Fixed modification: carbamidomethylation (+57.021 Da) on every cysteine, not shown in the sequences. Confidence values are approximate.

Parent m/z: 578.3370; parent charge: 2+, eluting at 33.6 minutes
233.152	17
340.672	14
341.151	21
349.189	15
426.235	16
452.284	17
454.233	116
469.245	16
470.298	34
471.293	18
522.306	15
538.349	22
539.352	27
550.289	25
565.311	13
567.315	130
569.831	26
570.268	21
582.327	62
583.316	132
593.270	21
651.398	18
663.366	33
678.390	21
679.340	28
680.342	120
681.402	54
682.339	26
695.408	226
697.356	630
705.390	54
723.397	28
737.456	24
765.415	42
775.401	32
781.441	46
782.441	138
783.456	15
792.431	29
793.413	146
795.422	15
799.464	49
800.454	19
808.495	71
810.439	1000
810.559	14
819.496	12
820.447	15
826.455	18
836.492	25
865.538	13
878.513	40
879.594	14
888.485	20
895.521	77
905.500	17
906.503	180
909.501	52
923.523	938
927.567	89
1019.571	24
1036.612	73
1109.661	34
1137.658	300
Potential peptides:
1) DLKPENLLLT (possible)
2) DLKPENILLT (unlikely)
3) DLKPENLLIT (unlikely)
4) DIKPENILIT (unlikely)
The I/L forms fit the peaks equally well.
Precursor neutral mass: 1154.659 Da
Ions assigned for the leading candidate: 233.152 is y2+; 340.672 is b6-NH3++; 341.151 is int PEN; 349.189 is b6++; 454.233 is int PENL; 469.245 is int KPEN; 565.311 is b5-H2O+; 567.315 is int PENLL; 569.831 is p-NH3++; 583.316 is b5+; 679.340 is b6-H2O+; 680.342 is b6-NH3+; 697.356 is b6+; 781.441 is y7-H2O+; 782.441 is y7-NH3+; 792.431 is b7-H2O+; 793.413 is b7-NH3+; 799.464 is y7+; 810.439 is b7+; 905.500 is b8-H2O+; 906.503 is b8-NH3+; 923.523 is b8+; 927.567 is y8+; 1019.571 is b9-NH3+; 1036.612 is b9+

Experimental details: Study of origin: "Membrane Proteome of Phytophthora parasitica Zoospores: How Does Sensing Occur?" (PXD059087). Source species: Phytophthora nicotianae. The sample: material: zoospore flagella membrane fraction; time: zoospore stage; medium: V8 liquid medium, then 2% water agar for 7 days, zoospores released in water; extract: membrane-enriched (Mem-PER), SDS-PAGE gel band in-gel tryptic digest. Proteolysis: trypsin. Which instrument? timsTOF Pro.